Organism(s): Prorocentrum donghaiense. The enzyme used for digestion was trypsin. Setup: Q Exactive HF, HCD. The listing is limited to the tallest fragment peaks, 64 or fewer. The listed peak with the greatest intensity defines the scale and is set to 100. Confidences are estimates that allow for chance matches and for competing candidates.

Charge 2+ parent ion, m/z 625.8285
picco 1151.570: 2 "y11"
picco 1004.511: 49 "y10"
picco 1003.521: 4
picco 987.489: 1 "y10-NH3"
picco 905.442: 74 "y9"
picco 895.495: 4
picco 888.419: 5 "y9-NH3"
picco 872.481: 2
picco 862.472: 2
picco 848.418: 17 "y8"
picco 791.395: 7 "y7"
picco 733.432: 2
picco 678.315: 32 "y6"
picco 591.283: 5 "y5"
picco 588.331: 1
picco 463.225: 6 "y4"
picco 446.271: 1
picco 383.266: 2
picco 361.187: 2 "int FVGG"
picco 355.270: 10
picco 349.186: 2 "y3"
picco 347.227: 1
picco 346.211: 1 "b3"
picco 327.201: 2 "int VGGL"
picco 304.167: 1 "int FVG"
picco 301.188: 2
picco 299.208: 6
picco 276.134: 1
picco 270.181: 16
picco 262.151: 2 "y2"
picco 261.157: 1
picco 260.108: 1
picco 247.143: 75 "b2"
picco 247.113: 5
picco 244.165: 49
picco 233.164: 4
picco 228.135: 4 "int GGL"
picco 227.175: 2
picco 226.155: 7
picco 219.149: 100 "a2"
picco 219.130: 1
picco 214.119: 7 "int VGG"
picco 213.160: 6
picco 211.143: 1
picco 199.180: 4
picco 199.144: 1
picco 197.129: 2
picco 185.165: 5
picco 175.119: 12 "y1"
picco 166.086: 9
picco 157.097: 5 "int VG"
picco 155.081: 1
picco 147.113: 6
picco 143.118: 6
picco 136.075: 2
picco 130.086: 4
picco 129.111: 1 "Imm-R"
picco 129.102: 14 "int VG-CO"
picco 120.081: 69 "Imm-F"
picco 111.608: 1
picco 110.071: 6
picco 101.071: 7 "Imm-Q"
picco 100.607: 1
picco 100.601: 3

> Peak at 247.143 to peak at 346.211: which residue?
A difference of 99.068 is observed; it matches valine (V), residue mass 99.068.

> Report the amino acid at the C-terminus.
Arginine, written R.

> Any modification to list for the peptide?
No, none.

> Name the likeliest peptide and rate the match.
1) VFVGGLSQNSSR | high